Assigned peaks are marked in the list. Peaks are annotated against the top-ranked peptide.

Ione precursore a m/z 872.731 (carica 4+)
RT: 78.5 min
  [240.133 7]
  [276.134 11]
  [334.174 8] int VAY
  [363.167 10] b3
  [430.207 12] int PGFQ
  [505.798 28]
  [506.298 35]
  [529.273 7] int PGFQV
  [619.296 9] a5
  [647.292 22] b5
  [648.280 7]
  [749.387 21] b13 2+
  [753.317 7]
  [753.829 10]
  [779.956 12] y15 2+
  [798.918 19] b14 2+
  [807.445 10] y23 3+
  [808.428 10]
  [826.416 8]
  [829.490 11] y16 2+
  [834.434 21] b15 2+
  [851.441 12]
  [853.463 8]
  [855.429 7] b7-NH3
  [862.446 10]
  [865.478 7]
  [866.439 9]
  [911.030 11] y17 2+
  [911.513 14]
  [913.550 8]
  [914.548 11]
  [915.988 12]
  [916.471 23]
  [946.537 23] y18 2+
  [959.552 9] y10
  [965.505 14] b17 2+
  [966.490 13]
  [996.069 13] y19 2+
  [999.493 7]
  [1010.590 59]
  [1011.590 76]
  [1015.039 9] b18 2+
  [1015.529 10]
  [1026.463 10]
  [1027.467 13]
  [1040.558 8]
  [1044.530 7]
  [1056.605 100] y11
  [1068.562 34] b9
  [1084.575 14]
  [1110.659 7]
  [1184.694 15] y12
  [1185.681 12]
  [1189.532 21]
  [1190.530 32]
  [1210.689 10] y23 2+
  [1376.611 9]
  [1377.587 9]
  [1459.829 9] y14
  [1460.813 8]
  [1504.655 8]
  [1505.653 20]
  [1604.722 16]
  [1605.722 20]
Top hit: SQFFHPKPVPGFQVAYVVFQKPSGVSAALNLK (prob. 90%)
Mods: none
Formula: C167H251N41O41
Theoretical neutral mass: 3486.8816 Da
Matched intensity: 40%
Bond coverage: 12 of 31
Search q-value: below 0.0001
Organism: Mus musculus
Measured neutral mass: 3486.895 Da
Stretches of unproven order: S1-F3, F4-H5, P6-V9, P10-Q13, F19-Q20, S23-K32
Probable second peptide in the scan: NLGYRDSGYYWEVPPSEVQLLK (3+), giving 1010.590 = y9; 1026.463 = b9; 1189.532 = b10; 1504.655 = b12

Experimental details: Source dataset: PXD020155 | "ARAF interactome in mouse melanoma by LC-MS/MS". Sample from Mus musculus. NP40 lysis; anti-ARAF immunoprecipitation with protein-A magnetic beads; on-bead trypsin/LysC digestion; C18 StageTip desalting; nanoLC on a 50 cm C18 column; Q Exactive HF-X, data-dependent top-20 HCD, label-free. Experimental condition: strain: NRAS-mutated mouse melanoma cells; material: cultured melanoma cells; medium: HAM F-12 with 10% fetal bovine serum; extract: anti-ARAF immunoprecipitation, on-bead tryptic digest. Digestion was done with trypsin. Data were collected with HCD fragmentation on Q Exactive HF-X.